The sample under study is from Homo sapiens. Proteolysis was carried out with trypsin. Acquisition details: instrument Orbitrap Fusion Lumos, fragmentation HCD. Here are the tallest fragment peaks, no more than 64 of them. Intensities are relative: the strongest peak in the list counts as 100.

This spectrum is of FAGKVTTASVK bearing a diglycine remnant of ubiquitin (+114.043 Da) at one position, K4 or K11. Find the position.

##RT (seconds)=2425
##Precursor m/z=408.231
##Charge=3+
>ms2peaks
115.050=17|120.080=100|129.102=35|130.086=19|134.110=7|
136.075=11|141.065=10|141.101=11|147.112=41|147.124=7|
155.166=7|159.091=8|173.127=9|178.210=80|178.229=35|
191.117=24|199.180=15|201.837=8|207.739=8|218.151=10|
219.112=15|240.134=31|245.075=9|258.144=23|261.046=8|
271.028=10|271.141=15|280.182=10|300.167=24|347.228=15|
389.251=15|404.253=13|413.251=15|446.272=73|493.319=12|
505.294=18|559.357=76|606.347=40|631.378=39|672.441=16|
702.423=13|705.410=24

K4 is the modified position, so the peptide reads FAGK(gg)VTTASVK. Modification at K4 explains y1 at 147.112, y6 at 606.347 and y7 at 705.410; modification at K11 does not.

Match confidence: 0.99
Explained peaks: 120.080 -> immonium F | 129.102 -> y1-H2O | 130.086 -> y1-NH3 | 147.112 -> y1 | 191.117 -> a2 | 219.112 -> b2 | 240.134 -> ASV-H2O internal | 258.144 -> ASV internal | 300.167 -> b5-H2O++ | 404.253 -> y4 | 505.294 -> y5 | 606.347 -> y6 | 705.410 -> y7